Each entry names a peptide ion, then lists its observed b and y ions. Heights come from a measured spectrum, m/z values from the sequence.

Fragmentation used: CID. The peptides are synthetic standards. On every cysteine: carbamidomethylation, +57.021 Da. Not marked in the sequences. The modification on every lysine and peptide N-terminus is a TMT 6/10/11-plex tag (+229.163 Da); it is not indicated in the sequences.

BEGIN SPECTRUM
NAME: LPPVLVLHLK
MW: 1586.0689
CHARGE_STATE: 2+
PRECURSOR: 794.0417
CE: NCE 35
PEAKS
622.918 = 1000 "y9++"
1244.829 = 770 "y9"
343.254 = 270 "b1"
376.276 = 210 "y1"
489.360 = 190 "y2"
626.419 = 130 "y3"
739.503 = 130 "y4"
1098.724 = 110 "b8"
1211.808 = 110 "b9"
749.512 = 60 "b5"
838.571 = 50 "y5"
951.655 = 50 "y6"
961.665 = 50 "b7"
848.581 = 40 "b6"
1147.776 = 40 "y8"
419.789 = 20 "y5++"
574.392 = 20 "y8++"
636.428 = 20 "b4"
1050.724 = 20 "y7"
440.307 = 10 "b2"
476.331 = 10 "y6++"
525.865 = 10 "y7++"
606.408 = 10 "b9++"
END SPECTRUM

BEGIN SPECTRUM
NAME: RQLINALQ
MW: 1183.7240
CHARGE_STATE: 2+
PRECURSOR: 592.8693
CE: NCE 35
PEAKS
519.835 = 1000 "b7++"
463.293 = 610 "b6++"
1038.662 = 200 "b7"
514.330 = 160 "b2"
558.325 = 130 "y5"
427.774 = 120 "b5++"
925.578 = 110 "b6"
740.498 = 70 "b4"
331.198 = 50 "y3"
370.753 = 50 "b4++"
386.271 = 50 "b1"
627.414 = 50 "b3"
854.541 = 50 "b5"
260.160 = 40 "y2"
445.241 = 40 "y4"
671.409 = 20 "y6"
799.467 = 20 "y7"
END SPECTRUM

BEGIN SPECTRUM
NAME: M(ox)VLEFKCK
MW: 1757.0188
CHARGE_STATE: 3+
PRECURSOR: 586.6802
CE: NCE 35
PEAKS
691.418 = 1000 "y7++"
520.820 = 700 "y4++"
641.883 = 350 "y6++"
718.401 = 310 "b4"
536.306 = 170 "y2"
376.276 = 150 "y1"
377.206 = 140 "b1"
447.286 = 100 "y3++"
589.358 = 90 "b3"
476.274 = 70 "b2"
865.469 = 30 "b5"
1382.758 = 20 "b7"
188.642 = 10 "y1++"
585.341 = 10 "y5++"
893.564 = 10 "y3"
1040.633 = 10 "y4"
1381.828 = 10 "y7"
END SPECTRUM

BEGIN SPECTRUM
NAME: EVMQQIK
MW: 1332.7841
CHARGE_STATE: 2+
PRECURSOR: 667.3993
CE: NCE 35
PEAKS
376.276 = 1000 "y1"
876.517 = 570 "y5"
958.523 = 570 "b6"
975.586 = 570 "y6"
845.439 = 550 "b5"
359.213 = 540 "b1"
489.360 = 530 "y2"
589.322 = 440 "b3"
617.418 = 400 "y3"
458.281 = 380 "b2"
717.380 = 300 "b4"
745.477 = 280 "y4"
488.297 = 30 "y6++"
END SPECTRUM

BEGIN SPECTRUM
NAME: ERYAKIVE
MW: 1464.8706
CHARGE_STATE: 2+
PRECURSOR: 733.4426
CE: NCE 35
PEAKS
659.916 = 1000 "b7++"
610.382 = 670 "b6++"
554.340 = 550 "y7++"
951.571 = 100 "y6"
717.471 = 70 "y4"
515.314 = 60 "b2"
788.508 = 40 "y5"
359.213 = 30 "b1"
678.377 = 30 "b3"
1107.672 = 30 "y7"
1219.756 = 30 "b6"
749.414 = 20 "b4"
360.213 = 10 "y3"
1106.672 = 10 "b5"
END SPECTRUM

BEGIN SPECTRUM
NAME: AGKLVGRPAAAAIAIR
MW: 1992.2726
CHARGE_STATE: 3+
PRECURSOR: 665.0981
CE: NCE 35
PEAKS
853.525 = 1000 "y9"
818.533 = 330 "y14++"
761.485 = 260 "b12++"
910.088 = 240 "b15++"
570.885 = 150 "b7++"
464.323 = 80 "b5++"
614.398 = 60 "y6"
639.904 = 60 "y13++"
725.967 = 60 "b11++"
414.789 = 50 "b4++"
847.044 = 50 "y15++"
472.324 = 30 "y4"
492.834 = 30 "b6++"
685.436 = 30 "y7"
690.448 = 30 "b10++"
828.571 = 30 "b4"
301.207 = 20 "b1"
358.229 = 20 "b2"
359.240 = 20 "y3"
533.828 = 20 "y11++"
583.362 = 20 "y12++"
654.929 = 20 "b9++"
927.639 = 20 "b5"
984.661 = 20 "b6"
543.361 = 10 "y5"
619.411 = 10 "b8++"
715.487 = 10 "b3"
756.473 = 10 "y8"
END SPECTRUM

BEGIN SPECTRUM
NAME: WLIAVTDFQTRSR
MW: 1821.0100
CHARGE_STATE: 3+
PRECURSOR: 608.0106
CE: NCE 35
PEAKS
397.717 = 1000 "y6++"
1028.598 = 240 "b7"
713.455 = 210 "b4"
642.418 = 140 "b3"
703.891 = 140 "y12++"
529.334 = 120 "b2"
824.456 = 120 "b12++"
812.523 = 110 "b5"
780.940 = 90 "b11++"
647.358 = 80 "y5"
555.289 = 70 "y9++"
416.250 = 50 "b1"
455.230 = 40 "y7++"
590.807 = 40 "y10++"
794.427 = 40 "y6"
262.151 = 30 "y2"
505.754 = 30 "y8++"
519.300 = 30 "y4"
913.571 = 20 "b6"
1010.501 = 20 "y8"
175.119 = 10 "y1"
260.154 = 10 "y4++"
418.252 = 10 "y3"
END SPECTRUM

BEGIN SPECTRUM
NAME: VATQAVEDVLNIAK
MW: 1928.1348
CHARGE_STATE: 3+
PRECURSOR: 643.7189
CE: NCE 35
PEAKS
447.313 = 1000 "y2"
376.276 = 432 "y1"
629.382 = 196 "b4"
674.440 = 157 "y4"
560.397 = 118 "y3"
565.835 = 98 "y8++"
615.369 = 98 "y9++"
400.276 = 78 "b2"
799.488 = 78 "b6"
1043.557 = 59 "b8"
787.524 = 39 "y5"
700.419 = 20 "b5"
928.530 = 20 "b7"
1142.625 = 20 "b9"
END SPECTRUM

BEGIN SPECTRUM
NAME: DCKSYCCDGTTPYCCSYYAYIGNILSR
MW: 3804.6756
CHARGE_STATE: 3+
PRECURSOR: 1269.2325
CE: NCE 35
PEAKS
1237.501 = 1000 "b16++"
774.338 = 310 "b8++"
1006.568 = 130 "y9"
1169.631 = 110 "y10"
659.383 = 90 "y6"
935.531 = 90 "y8"
1547.669 = 90 "b8"
903.897 = 80 "b11++"
1400.565 = 80 "b18++"
1436.083 = 80 "b19++"
1999.904 = 80 "y16"
1113.970 = 70 "b14++"
1332.695 = 70 "y11"
1517.615 = 70 "b20++"
772.468 = 60 "y7"
853.373 = 60 "b10++"
1193.985 = 60 "b15++"
1419.727 = 60 "y12"
1000.456 = 50 "y16++"
1033.955 = 50 "b13++"
1112.581 = 50 "b5"
1579.757 = 50 "y13"
1739.788 = 50 "y14"
1806.786 = 50 "b11"
636.810 = 40 "b6++"
862.486 = 40 "b3"
951.929 = 40 "y15++"
1187.528 = 40 "y20++"
602.362 = 30 "y5"
716.825 = 30 "b7++"
870.398 = 30 "y14++"
949.518 = 30 "b4"
952.423 = 30 "b12++"
1050.979 = 30 "y17++"
1319.033 = 30 "b17++"
1731.250 = 30 "y26++"
790.382 = 20 "y13++"
1101.503 = 20 "y18++"
1347.558 = 20 "y22++"
1472.606 = 20 "y24++"
1604.691 = 20 "b9"
1659.689 = 20 "b23++"
1705.738 = 20 "b10"
1772.773 = 20 "b25++"
1902.851 = 20 "y15"
1903.839 = 20 "b12"
475.263 = 10 "b4++"
505.228 = 10 "b2"
556.794 = 10 "b5++"
666.851 = 10 "y11++"
802.849 = 10 "b9++"
1432.642 = 10 "b7"
1574.157 = 10 "b21++"
1602.668 = 10 "b22++"
1651.235 = 10 "y25++"
1716.231 = 10 "b24++"
1816.289 = 10 "b26++"
END SPECTRUM